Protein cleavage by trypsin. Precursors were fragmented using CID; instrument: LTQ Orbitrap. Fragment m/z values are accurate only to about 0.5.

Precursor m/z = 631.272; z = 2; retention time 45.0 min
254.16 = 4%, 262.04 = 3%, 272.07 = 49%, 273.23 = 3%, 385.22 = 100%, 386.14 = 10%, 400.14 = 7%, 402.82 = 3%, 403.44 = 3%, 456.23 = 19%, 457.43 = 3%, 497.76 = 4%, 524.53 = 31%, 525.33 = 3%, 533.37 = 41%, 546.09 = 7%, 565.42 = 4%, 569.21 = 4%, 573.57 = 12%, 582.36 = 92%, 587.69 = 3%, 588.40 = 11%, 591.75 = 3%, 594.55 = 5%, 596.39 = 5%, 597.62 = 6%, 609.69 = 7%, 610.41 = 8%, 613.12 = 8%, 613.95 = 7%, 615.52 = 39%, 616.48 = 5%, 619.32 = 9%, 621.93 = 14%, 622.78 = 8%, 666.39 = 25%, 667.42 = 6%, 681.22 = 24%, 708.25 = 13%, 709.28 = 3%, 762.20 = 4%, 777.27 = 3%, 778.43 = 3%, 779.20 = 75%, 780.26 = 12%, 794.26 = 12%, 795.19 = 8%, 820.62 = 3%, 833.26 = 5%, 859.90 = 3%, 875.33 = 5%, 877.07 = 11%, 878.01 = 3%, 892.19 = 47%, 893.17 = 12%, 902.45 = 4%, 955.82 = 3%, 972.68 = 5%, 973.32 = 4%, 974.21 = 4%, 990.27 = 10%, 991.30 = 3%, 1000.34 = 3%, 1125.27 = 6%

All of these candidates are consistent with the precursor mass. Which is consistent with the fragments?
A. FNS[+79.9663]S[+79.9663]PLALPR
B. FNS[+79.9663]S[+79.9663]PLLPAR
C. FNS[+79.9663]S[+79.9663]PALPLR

A, i.e. FNS[+79.9663]S[+79.9663]PLALPR. Matched fragment ions of the b and y series: 11 for A, 7 for B and 9 for C.

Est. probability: 99%
Assigned peaks: 272.07 -> y2 +PR, 385.22 -> y3 +L, 456.23 -> y4 +A, 666.39 -> y6 +PL, 833.26 -> y7 +S[+79.9663], 1000.34 -> y8 +S[+79.9663], 262.04 -> b2 +FN, 990.27 -> b8, 254.16 -> y2-H2O, 902.45 -> y8-H3PO4, 708.25 -> b6-H3PO4, 779.20 -> b7-H3PO4, 892.19 -> b8-H3PO4, 973.32 -> b8-NH3, 582.36 -> precursor-H3PO4^2, 386.14 -> y3+i, 667.42 -> y6+i, 709.28 -> b6-H3PO4+i, 780.26 -> b7-H3PO4+i, 893.17 -> b8-H3PO4+i, 991.30 -> b8+i